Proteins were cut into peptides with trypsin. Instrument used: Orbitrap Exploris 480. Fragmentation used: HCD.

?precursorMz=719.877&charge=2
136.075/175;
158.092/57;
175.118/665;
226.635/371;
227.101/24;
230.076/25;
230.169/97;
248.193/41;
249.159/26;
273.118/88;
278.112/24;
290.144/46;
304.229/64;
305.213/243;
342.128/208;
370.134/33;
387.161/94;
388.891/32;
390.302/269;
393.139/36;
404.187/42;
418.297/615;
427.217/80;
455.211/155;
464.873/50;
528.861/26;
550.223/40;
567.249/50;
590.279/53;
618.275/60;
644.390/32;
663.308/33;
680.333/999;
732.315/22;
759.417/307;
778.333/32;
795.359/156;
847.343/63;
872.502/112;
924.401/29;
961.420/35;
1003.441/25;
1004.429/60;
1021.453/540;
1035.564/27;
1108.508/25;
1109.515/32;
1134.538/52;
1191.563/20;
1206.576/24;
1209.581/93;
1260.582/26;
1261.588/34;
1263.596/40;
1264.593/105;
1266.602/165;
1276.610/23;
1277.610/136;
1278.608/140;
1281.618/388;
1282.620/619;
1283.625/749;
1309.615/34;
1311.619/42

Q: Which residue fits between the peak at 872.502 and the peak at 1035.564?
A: The step is 163.062; tyrosine (Y) has residue mass 163.063 and matches it.

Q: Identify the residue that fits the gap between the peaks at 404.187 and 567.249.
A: With a residue mass of 163.063, tyrosine (Y) matches the gap of 163.062.

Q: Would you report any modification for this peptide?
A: Yes. Reportable: a TMTpro tag on the N-terminus.

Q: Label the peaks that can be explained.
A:
ion	m/z
y1 +R	175.118
y2 +D	290.144
y3 +N	404.187
y4 +Y	567.249
y5 +L	680.333
y6 +D	795.359
y7 +E	924.401
y8 +P	1021.453
b1 +(tmtpro)-L	418.297
b3 +PE	644.390
b4 +D	759.417
b5 +L	872.502
b6 +Y	1035.564
y1-17	158.092
y2-17	273.118
y3-17	387.161
y4-17	550.223
y5-17	663.308
y6-17	778.333
y8-18	1003.441
y8-17	1004.429
a1	390.302
int(PE)	227.101
int(ND)	230.076
int(YN)	278.112
int(PED)	342.128
int(YND)	393.139
int(PEDL)	455.211
int(PEDLY)	618.275
int(PEDLYN)	732.315
imm(Y)	136.075
tag ion	305.213

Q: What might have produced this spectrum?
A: (tmtpro)-LPEDLYNDR [99%]

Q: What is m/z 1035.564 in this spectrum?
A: m/z: 1035.564 | Ion: b6 | Description: the first 6 residues (LPEDLY), charge 1+

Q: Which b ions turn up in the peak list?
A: b1, b3, b4, b5 and b6.

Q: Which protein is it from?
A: Cytochrome b-c1 complex subunit 7 (Uqcrb, Q9D855), residues 51 to 59.